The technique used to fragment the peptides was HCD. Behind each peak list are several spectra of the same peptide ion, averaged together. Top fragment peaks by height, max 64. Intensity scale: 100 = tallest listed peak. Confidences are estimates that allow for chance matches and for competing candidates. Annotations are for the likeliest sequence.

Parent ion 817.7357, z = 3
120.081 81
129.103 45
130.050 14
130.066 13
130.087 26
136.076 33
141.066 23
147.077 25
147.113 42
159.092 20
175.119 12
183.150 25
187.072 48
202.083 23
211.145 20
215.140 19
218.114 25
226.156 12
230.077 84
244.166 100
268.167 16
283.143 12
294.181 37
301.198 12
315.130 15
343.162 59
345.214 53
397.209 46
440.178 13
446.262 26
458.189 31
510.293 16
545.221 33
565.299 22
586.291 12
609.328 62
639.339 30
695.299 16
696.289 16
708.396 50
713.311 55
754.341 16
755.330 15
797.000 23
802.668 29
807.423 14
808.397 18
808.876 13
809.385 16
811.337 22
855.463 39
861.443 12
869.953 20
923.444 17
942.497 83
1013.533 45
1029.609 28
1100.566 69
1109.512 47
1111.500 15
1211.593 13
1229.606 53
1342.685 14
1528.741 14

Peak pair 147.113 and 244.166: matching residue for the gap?
gap=97.053; residue=proline (P); residue mass=97.053

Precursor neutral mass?
Computed: 2450.185 Da. Method: (m/z − 1.00728) × 3.

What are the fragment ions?
y1 147.113
y2 244.166
y3 345.214
y4 446.262
y5 609.328
y6 708.396
y7 855.463
y8 942.497
y9 1013.533
y10 1100.566
y11 1229.606
y12 1342.685
y16++ 869.953
b2 230.077
b3 343.162
b4 458.189
b5 545.221
b7 713.311
b9 923.444
b11 1109.512
y1-H2O 129.103
y1-NH3 130.087
y2-H2O 226.156
y11-H2O 1211.593
y16-NH3++ 861.443
b4-H2O 440.178
b7-H2O 695.299
b7-NH3 696.289
a2 202.083
PL-CO internal 183.150
GE internal 187.072
PL internal 211.145
PLG internal 268.167
PLGE internal 397.209
PLGEL internal 510.293
PAPLGE internal 565.299
PLGELE internal 639.339
imm. F 120.081
imm. Y 136.076

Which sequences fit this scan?
NDLDSPAPLGELESASFVYTTPK
Conf.: 0.99

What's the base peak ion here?
For m/z 244.166, the assignment is y2: the last 2 residues (PK), charge 1+.

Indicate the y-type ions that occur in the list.
y1, y2, y3, y4, y5, y6, y7, y8, y9, y10, y11, y12 and y16.